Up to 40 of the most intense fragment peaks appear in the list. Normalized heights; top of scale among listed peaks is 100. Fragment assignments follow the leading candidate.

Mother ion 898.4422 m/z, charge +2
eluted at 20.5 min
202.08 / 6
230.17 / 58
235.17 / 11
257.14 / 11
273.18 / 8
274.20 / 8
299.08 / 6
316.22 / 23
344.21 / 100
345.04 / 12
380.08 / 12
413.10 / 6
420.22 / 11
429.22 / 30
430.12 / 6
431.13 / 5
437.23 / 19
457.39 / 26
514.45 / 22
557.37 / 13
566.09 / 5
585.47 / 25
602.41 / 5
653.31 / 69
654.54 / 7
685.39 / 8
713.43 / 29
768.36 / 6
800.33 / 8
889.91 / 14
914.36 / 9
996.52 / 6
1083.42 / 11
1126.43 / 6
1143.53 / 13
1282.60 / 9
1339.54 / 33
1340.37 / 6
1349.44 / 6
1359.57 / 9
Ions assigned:
257.14  y2-NH3
274.20  y2
316.22  a1
344.21  b1
420.22  y3-NH3
429.22  a2
437.23  y3
457.39  b2
514.45  b3
557.37  a4
566.09  y4
585.47  b4
653.31  y5
685.39  a5
713.43  b5
768.36  y6
800.33  b6
914.36  b7
996.52  y8
1083.42  y9
1126.43  b9-NH3
1143.53  b9
1282.60  y11
1339.54  y12
1340.37  y12 iso1
1359.57  b11
Peptide: (tmt)-NIGAQSNNDSEYVR
Conf.: 99%
Formula: C71[13C]4H119N22[15N]O28 | Mass error: -0.1 ppm | Bond coverage: 12 of 13 | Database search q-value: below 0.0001 | Observed mass: 1794.870 Da

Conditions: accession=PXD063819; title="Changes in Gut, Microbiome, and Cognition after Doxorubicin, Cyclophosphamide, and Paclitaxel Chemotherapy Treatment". Sample origin: Mus musculus. The protease here was trypsin. Spectra were acquired on Orbitrap Eclipse. Fragment m/z values are accurate only to about 0.5.